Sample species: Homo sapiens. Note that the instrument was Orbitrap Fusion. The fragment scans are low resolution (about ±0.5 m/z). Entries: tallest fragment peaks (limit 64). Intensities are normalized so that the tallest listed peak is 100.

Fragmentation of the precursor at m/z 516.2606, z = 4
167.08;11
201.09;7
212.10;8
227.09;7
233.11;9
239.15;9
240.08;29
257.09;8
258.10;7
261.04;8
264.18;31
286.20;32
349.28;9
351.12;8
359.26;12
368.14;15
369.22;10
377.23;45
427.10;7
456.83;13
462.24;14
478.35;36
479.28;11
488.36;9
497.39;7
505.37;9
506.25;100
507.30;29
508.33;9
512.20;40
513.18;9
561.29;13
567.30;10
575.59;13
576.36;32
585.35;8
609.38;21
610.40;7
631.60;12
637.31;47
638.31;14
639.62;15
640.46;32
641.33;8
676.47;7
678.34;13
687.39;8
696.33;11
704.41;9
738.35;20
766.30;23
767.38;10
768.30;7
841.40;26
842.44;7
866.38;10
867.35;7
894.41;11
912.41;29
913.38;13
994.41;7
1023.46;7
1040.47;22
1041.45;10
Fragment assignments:
mz,ion
506.25,b4
637.31,b5
377.23,b3
512.20,y4
286.20,y2
264.18,b2
507.30,b4 iso1
912.41,y7
841.40,y6
766.30,b6
1040.47,y8
738.35,a6
638.31,b5 iso1
456.83,y7(2+)
913.38,y7 iso1
678.34,y5
359.26,b3-H2O
894.41,b7
866.38,a7
1041.45,y8 iso1
767.38,b6 iso1
704.41,y11-H2O(2+)
513.18,y4 iso1
349.28,a3
257.09,y4(2+)
842.44,y6 iso1
1023.46,y8-NH3
Ranking:
- R(+10.01)PLEMEQQQAYR(+10.01)PEMK(+8.01) [99%]
PTMs: a heavy SILAC label on R1, a heavy SILAC label on R12 and a heavy SILAC label on K16 | Formula: C68[13C]18H140N16[15N]10O27S2 | Monoisotopic mass: 2061.0130 Da | Precursor error: +0.1 ppm | Matched intensity: 57% | Backbone bonds with an ion: 12 of 15 | From protein: Heterogeneous nuclear ribonucleoprotein U-like protein 1 (HNRNPUL1, Q9BUJ2) | Residues: 127-142 | Organism: Homo sapiens | Order taken from the database: R1-P2, P13-E14, M15-K16